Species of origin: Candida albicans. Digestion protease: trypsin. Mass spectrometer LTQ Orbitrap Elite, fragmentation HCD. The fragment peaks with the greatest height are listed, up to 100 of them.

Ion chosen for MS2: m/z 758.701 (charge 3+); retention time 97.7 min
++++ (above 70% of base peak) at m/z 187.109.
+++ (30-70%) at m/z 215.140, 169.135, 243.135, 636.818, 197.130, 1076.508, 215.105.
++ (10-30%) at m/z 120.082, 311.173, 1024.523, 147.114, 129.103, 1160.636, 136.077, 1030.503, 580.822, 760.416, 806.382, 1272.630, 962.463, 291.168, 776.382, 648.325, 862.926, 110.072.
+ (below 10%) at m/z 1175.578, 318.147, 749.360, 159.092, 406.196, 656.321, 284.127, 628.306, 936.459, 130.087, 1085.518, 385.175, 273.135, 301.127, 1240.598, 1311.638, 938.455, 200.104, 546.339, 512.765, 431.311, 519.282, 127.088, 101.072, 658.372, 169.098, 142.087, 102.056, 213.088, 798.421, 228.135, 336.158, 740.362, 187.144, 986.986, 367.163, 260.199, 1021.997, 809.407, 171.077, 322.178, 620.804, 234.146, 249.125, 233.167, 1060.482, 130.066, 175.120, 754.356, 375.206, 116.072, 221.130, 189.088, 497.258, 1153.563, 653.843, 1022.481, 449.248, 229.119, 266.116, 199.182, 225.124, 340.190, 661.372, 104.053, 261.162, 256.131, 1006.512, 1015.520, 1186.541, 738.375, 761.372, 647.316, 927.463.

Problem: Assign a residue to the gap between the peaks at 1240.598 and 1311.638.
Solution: The gap comes to 71.040. The residue that fits is alanine (A), residue mass 71.037.

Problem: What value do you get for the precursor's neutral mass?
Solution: The calculation (m/z − 1.00728) × 3 returns 2273.081 Da.

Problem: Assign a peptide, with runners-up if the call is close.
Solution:
1. DVSTFLNWASEPEHDDRKK (0.99)

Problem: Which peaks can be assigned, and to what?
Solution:
147.114 y1
431.311 y3
546.339 y4
661.372 y5
798.421 y6
927.463 y7
1024.523 y8
512.765 y8^2
1153.563 y9
1240.598 y10
620.804 y10^2
1311.638 y11
656.321 y11^2
749.360 y12^2
806.382 y13^2
862.926 y14^2
936.459 y15^2
986.986 y16^2
1030.503 y17^2
215.105 b2
129.103 y1-H2O
130.087 y1-NH3
322.178 y5-H2O^2
1006.512 y8-H2O
647.316 y11-H2O^2
740.362 y12-H2O^2
1021.997 y17-NH3^2
284.127 b3-H2O
385.175 b4-H2O
187.109 a2
318.147 internal-STF-H2O
336.158 internal-STF
375.206 internal-FLN
102.056 Imm-E
110.072 Imm-H
120.082 Imm-F
159.092 Imm-W

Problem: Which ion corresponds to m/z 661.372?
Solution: m/z 661.372 is assigned as y5, that is, the last 5 residues (DDRKK), charge 1+.